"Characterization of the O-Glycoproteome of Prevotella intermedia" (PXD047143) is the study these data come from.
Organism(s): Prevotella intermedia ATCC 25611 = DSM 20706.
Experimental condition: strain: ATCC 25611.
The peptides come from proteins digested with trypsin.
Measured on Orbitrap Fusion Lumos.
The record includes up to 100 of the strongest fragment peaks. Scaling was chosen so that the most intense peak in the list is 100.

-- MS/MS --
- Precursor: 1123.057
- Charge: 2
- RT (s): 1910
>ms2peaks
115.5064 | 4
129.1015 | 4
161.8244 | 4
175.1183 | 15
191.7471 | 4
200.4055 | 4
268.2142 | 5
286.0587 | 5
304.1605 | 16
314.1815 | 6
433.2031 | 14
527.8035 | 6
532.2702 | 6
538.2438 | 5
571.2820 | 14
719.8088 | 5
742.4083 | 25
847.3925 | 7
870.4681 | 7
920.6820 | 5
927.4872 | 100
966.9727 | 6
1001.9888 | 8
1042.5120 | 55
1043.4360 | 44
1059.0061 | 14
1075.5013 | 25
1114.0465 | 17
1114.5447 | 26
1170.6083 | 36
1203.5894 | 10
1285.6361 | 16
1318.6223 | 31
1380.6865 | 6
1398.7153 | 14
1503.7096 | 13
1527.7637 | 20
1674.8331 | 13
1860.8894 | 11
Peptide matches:
1. KNAAGEFELDKN(+0.98)GQPIVEER (confidence 0.99)
Theoretical neutral mass: 2244.1022 Da | Share of listed intensity explained: 83% | Backbone bonds with an ion: 17 of 19 | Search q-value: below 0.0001 | Neutral mass: 2244.099 Da
What each peak is:
ion	m/z
y8+	927.4872
y9+	1042.5120
y10+	1170.6083
b12+	1318.6223
precursor-NH3++	1114.5447
y6+	742.4083
b10+	1075.5013
y13+	1527.7637
precursor-H2O++	1114.0465
y2+	304.1605
y11+	1285.6361
y1+	175.1183
y3+	433.2031
b6+	571.2820
y12+	1398.7153
y19++	1059.0061
y14+	1674.8331
b14+	1503.7096
y16+	1860.8894
b11+	1203.5894
y18++	1001.9888
y7+	870.4681
b8+	847.3925
y4+	532.2702
b3+	314.1815